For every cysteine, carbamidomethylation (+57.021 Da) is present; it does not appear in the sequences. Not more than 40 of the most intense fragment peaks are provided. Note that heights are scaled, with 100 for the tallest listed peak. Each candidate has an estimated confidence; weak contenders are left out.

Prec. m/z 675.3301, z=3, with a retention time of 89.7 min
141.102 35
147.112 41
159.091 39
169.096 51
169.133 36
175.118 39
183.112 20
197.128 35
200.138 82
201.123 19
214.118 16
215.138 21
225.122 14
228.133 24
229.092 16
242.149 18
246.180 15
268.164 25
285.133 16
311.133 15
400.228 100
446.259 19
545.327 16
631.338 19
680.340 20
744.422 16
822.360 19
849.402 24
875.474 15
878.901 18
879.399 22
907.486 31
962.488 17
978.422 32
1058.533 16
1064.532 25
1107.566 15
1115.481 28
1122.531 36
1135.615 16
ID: APVIWDNIHANDYDPQR 90%
Elemental formula: C90H130N26O28; Theoretical neutral mass: 2022.9548 Da; Protein match: protein O-GlcNAcase (ogal, A0A671TJV9); Location: 233-249; Measured neutral mass: 2022.968 Da; Order not fixed by the main ion series: A1-P2, W5-I8, A10-D14, P15-Q16
Marked peaks: 141.102 -> a2, 159.091 -> W immonium, 169.096 -> b2, 175.118 -> y1, 268.164 -> b3, 400.228 -> y3, 822.360 -> y13 2+, 878.901 -> y14 2+, 879.399 -> y14 2+ M+1, 978.422 -> y8, 1115.481 -> y9

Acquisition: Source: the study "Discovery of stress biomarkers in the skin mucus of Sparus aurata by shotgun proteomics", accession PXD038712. The sample was prepared from Sparus aurata. Sample details: material: skin mucus; treatment: hypoxia. The digesting enzyme was trypsin. What were the spectra measured on? Q Exactive.